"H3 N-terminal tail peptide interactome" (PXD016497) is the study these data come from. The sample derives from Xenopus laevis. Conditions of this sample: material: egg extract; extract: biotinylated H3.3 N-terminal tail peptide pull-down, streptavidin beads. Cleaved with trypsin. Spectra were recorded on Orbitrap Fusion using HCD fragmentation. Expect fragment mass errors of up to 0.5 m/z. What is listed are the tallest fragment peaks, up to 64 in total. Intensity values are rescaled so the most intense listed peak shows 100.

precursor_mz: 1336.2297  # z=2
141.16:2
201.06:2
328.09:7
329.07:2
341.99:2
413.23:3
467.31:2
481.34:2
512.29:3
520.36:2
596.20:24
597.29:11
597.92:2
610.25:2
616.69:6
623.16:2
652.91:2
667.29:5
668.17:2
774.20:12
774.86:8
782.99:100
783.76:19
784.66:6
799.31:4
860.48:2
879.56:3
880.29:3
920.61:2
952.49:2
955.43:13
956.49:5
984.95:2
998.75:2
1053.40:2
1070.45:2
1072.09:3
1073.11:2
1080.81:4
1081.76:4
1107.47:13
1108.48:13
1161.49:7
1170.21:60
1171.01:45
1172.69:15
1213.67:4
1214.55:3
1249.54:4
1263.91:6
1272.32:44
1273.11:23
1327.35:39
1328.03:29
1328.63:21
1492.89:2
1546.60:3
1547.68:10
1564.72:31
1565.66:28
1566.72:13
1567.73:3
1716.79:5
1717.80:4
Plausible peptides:
#1 VVEIAPAAQLDPQLRDRLTHDSVK [90%]
Modifications: none
Molecular formula: C116H195N35O37
Theoretical neutral mass: 2670.4453 Da
Intensity explained: 55%
Bonds covered: 9 of 23
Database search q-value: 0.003
Taxon: Xenopus laevis
Observed mass: 2670.445 Da
Fragment matches: y7 at 799.31 | y8 +R at 955.43 | y9 +D at 1070.45 | y13 at 1564.72 | y13 2+ at 782.99 | y19 2+ at 1080.81 | y21 2+ +IA at 1172.69 | b3 +VVE at 328.09 | b5 +IA at 512.29 | b9 at 879.56 | b11 +LD at 1107.47 | b16 at 1716.79 | b21 2+ at 1170.21 | b22 2+ +S at 1213.67 | y9-NH3 at 1053.40 | y13-H2O at 1546.60 | y13-NH3 at 1547.68 | a4 at 413.23 | p-H2O 2+ at 1327.35 | p-NH3 2+ at 1328.03 | y8 M+1 at 956.49 | y13 M+1 at 1565.66 | b16 M+1 at 1717.80